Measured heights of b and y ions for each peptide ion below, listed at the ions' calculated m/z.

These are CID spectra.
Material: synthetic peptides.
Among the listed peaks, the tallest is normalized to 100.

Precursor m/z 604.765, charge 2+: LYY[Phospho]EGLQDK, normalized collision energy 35
(262.14;4) y2
(277.15;11) b2
(390.20;4) y3
(503.28;3) y4
(520.18;19) b3
(548.22;32) y8²⁺
(560.30;17) y5
(649.23;8) b4
(689.35;22) y6
(706.25;2) b5
(819.33;4) b6
(932.38;100) y7
(947.39;4) b7
(1062.42;3) b8
(1095.44;10) y8

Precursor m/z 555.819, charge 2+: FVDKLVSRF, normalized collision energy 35
(166.09;5) y1
(247.14;13) b2
(322.19;5) y2
(362.17;14) b3
(375.24;12) y6²⁺
(409.22;34) y3
(432.75;41) y7²⁺
(473.28;61) b8²⁺
(482.28;57) y8²⁺
(490.27;13) b4
(508.29;91) y4
(603.35;28) b5
(621.37;100) y5
(702.42;13) b6
(749.47;26) y6
(789.45;3) b7
(864.49;55) y7
(945.55;9) b8
(963.56;2) y8

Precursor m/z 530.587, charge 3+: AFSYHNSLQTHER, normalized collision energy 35
(175.12;2) y1
(219.11;9) b2
(271.64;2) y4²⁺
(304.16;3) y2
(306.14;2) b3
(335.67;1) y5²⁺
(435.73;1) y7²⁺
(441.22;7) y3
(460.72;3) b8²⁺
(492.75;8) y8²⁺
(524.75;43) b9²⁺
(542.27;16) y4
(561.28;22) y9²⁺
(606.27;3) b5
(642.81;21) y10²⁺
(643.80;3) b11²⁺
(670.33;15) y5
(686.32;100) y11²⁺
(708.32;4) b12²⁺
(759.86;5) y12²⁺
(783.41;1) y6
(807.34;3) b7
(870.44;1) y7
(920.43;3) b8
(984.49;2) y8

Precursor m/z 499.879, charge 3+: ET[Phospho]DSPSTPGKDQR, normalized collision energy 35
(302.16;3) y5²⁺
(303.18;36) y2
(311.06;2) b2
(350.69;35) y6²⁺
(401.21;13) y7²⁺
(418.20;4) y3
(426.09;1) b3
(444.73;19) y8²⁺
(493.26;100) y9²⁺
(513.12;2) b4
(536.77;22) y10²⁺
(540.72;5) b10²⁺
(594.29;20) y11²⁺
(598.23;15) b11²⁺
(603.32;9) y5
(684.79;5) y12²⁺
(700.37;1) y6

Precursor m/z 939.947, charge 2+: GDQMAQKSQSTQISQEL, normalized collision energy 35
(389.20;4) y3
(423.69;1) b8²⁺
(432.15;4) b4
(476.24;36) y4
(503.19;13) b5
(581.76;2) b11²⁺
(589.32;19) y5
(624.83;2) y11²⁺
(631.25;24) b6
(645.79;9) b12²⁺
(688.85;4) y12²⁺
(702.33;12) b13²⁺
(717.38;27) y6
(724.37;4) y13²⁺
(745.85;5) b14²⁺
(759.35;18) b7
(789.89;4) y14²⁺
(809.88;28) b15²⁺
(818.43;28) y7
(846.38;17) b8
(853.92;13) y15²⁺
(874.40;100) b16²⁺
(905.46;34) y8
(911.44;4) y16²⁺

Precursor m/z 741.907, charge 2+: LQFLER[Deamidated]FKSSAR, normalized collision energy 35
(242.15;18) b2
(246.16;7) y2
(333.19;16) y3
(389.22;33) b3
(420.22;47) y4
(491.26;3) y8²⁺
(502.30;19) b4
(532.30;2) b8²⁺
(547.80;1) y9²⁺
(548.32;47) y5
(575.82;11) b9²⁺
(621.34;75) y10²⁺
(631.34;40) b5
(654.85;13) b11²⁺
(685.36;14) y11²⁺
(695.38;100) y6
(788.43;9) b6
(852.47;33) y7
(935.50;5) b7
(981.51;23) y8
(1063.59;11) b8
(1094.60;8) y9
(1150.63;11) b9
(1237.66;3) b10
(1241.66;25) y10
(1308.69;8) b11

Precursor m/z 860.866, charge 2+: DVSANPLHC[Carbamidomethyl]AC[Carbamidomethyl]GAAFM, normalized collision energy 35
(297.13;7) y2
(368.16;5) y3
(487.21;2) b5
(496.22;2) y5
(641.77;4) b12²⁺
(656.25;7) y6
(677.29;21) b13²⁺
(697.35;2) b7
(710.30;2) y13²⁺
(712.81;92) b14²⁺
(753.82;11) y14²⁺
(786.34;100) b15²⁺
(803.35;7) y15²⁺
(834.41;3) b8
(887.32;2) y8
(994.44;1) b9
(1024.38;1) y9
(1065.48;9) b10
(1225.51;9) b11
(1234.52;6) y11
(1282.53;3) b12
(1348.56;2) y12
(1353.57;26) b13
(1424.60;22) b14

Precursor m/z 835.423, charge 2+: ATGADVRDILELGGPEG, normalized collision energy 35
(302.13;15) y3
(359.16;12) y4
(416.18;29) y5
(515.25;1) b6
(529.26;38) y6
(571.30;1) b11²⁺
(627.84;2) y12²⁺
(656.35;2) b13²⁺
(658.30;20) y7
(671.35;8) b7
(684.86;9) b14²⁺
(685.35;4) y13²⁺
(720.87;3) y14²⁺
(733.39;7) b15²⁺
(749.38;3) y15²⁺
(771.39;20) y8
(786.37;6) b8
(797.91;21) b16²⁺
(799.90;6) y16²⁺
(884.47;3) y9
(899.46;22) b9
(999.50;4) y10
(1012.54;41) b10
(1141.58;64) b11
(1155.60;6) y11
(1254.67;100) y12
(1311.69;31) b13
(1368.71;30) b14
(1369.70;16) y13

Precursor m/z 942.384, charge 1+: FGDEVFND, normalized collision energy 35
(320.12;20) b3
(395.16;10) y3
(449.17;18) b4
(494.22;11) y4
(548.24;100) b5
(623.27;7) y5
(695.30;98) b6
(738.29;5) y6
(795.32;3) y7
(809.35;59) b7